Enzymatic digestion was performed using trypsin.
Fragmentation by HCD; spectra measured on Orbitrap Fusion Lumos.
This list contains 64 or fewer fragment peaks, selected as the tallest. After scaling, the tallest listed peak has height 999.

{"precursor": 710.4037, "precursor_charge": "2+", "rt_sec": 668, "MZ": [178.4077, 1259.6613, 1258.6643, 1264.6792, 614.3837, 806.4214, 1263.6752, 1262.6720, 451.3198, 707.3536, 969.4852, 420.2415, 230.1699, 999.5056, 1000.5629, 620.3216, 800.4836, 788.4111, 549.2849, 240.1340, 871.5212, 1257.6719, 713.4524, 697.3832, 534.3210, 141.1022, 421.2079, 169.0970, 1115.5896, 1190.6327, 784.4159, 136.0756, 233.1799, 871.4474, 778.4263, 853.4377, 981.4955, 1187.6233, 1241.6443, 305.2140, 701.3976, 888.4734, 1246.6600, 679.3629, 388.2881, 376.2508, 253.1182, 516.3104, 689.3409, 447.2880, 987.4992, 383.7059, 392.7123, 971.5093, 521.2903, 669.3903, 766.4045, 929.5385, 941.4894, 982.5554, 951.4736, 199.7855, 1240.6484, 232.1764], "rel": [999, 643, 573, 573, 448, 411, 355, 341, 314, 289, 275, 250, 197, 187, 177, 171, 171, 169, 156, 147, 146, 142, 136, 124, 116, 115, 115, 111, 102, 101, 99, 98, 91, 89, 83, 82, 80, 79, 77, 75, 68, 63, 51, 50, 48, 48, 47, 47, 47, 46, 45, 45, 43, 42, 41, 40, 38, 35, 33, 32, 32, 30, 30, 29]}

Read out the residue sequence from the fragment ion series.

Precursor record: m/z 710.4037 | charge 2+ | neutral mass 1418.793 Da.

y series read C-terminus first; origin at water plus a proton (19.018):
y1 451.3198: +432.3020 = K(+304.21)
y2 614.3837: +163.0639 = Y
y3 713.4524: +99.0687 = V
y4 800.4836: +87.0312 = S
y5 871.5212: +71.0376 = A
y6 1000.5629: +129.0417 = E
Final y -> MH+: 419.24 = D with the terminal +304.21

The b ions, taken from the N-terminus, build up from a proton (1.007):
b1 420.2415: +419.2342 = D with the terminal +304.21
b2 549.2849: +129.0434 = E
b3 620.3216: +71.0367 = A
b4 707.3536: +87.0320 = S
b5 806.4214: +99.0678 = V
b6 969.4852: +163.0638 = Y
Beyond the last b ion, up to the whole peptide (MH+, less water): 432.30 = K(+304.21)

Result: (tmtpro)-DEASVYK(tmtpro), 1418.790 Da (calculated).

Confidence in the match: 0.99
Fragment matches: 451.3198 y_1, 614.3837 y_2, 713.4524 y_3, 800.4836 y_4, 871.5212 y_5, 1000.5629 y_6, 420.2415 b_1, 549.2849 b_2, 620.3216 b_3, 707.3536 b_4, 806.4214 b_5, 969.4852 b_6, 982.5554 y_6-H2O, 689.3409 b_4-H2O, 788.4111 b_5-H2O, 951.4736 b_6-H2O, 521.2903 a_2, 679.3629 a_4, 778.4263 a_5, 941.4894 a_6, 701.3976 precursor-H2O++, 421.2079 internal-ASVY, 136.0756 Y immonium, 305.2140 tag ion